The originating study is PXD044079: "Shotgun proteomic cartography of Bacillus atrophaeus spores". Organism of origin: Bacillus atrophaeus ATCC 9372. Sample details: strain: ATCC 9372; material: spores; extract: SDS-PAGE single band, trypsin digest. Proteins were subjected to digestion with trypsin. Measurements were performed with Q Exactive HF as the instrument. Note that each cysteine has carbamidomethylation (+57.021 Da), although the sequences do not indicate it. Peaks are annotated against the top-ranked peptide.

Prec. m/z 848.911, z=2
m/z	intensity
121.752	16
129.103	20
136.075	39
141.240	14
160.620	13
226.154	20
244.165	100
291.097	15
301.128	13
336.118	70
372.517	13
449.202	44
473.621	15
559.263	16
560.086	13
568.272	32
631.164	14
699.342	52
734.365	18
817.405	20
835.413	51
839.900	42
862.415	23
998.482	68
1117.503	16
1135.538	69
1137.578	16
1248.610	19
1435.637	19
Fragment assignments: 244.17 is y2 +PK; 734.37 is y8; 835.41 is y9 +T; 998.48 is y10 +Y; 1135.54 is y11 +H; 568.27 is y11^2; 1248.61 is y12 +L; 336.12 is b3 +DGY; 449.20 is b4 +L; 699.34 is b6 +LH; 862.42 is b7 +Y; 129.10 is y1-18; 226.15 is y2-18; 817.41 is y9-18; 559.26 is y11-18^2; 1435.64 is b14-18; 839.90 is precursor-18^2; 301.13 is internal HY; 136.08 is immonium Y
Call: DGYLLHYTSGSTGTPK
ID confidence: 90%
Protein's organism: Bacillus atrophaeus; Observed mass: 1695.807 Da; Stretches of unproven order: D1-Y3, S9-T14, P15-K16